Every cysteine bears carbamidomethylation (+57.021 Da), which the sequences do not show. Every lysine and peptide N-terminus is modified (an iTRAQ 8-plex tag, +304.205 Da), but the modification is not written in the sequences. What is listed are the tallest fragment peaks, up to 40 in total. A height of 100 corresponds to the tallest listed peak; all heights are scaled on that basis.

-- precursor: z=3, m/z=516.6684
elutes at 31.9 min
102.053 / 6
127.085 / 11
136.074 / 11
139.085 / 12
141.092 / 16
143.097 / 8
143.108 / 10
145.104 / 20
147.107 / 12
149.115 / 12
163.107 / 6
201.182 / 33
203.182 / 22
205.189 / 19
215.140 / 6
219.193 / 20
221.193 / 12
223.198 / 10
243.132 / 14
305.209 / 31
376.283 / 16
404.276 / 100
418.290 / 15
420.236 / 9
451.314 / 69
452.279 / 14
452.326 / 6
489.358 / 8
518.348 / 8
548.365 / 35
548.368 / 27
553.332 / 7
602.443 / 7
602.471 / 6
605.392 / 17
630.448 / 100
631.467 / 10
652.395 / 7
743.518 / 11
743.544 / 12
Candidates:
  VLLLEAGPK | secure, 99%
Modified residues: only the fixed ones
Molecular formula: C58[13C]14H126N16[15N]2O18
Backbone bonds with an ion: 6 of 8
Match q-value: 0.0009
Protein match: Choline dehydrogenase (CHDH, A0ABI7ZAN6)
Protein's organism: Felis catus
Measured neutral mass: 1546.983 Da
Order not fixed by the main ion series: E5-A6
Peak annotations:
102.053 / 6 (imm. E)
127.085 / 11 (none)
136.074 / 11 (none)
139.085 / 12 (none)
141.092 / 16 (none)
143.097 / 8 (none)
143.108 / 10 (none)
145.104 / 20 (none)
147.107 / 12 (none)
149.115 / 12 (none)
163.107 / 6 (none)
201.182 / 33 (none)
203.182 / 22 (none)
205.189 / 19 (none)
215.140 / 6 (internal LE-CO)
219.193 / 20 (none)
221.193 / 12 (none)
223.198 / 10 (none)
243.132 / 14 (internal LE)
305.209 / 31 (intact tag)
376.283 / 16 (a1+)
404.276 / 100 (b1+)
418.290 / 15 (none)
420.236 / 9 (none)
451.314 / 69 (y1+)
452.279 / 14 (none)
452.326 / 6 (none)
489.358 / 8 (none)
518.348 / 8 (none)
548.365 / 35 (none)
548.368 / 27 (y2+)
553.332 / 7 (none)
602.443 / 7 (a3+)
602.471 / 6 (none)
605.392 / 17 (y3+)
630.448 / 100 (b3+)
631.467 / 10 (none)
652.395 / 7 (none)
743.518 / 11 (none)
743.544 / 12 (b4+)

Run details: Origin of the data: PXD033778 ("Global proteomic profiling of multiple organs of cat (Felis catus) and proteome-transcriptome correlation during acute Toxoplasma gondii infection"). Origin (species): Felis catus. Conditions of this sample: time: 7 days post-infection. Protein digestion was performed with trypsin. The instrument in this experiment was TripleTOF 5600.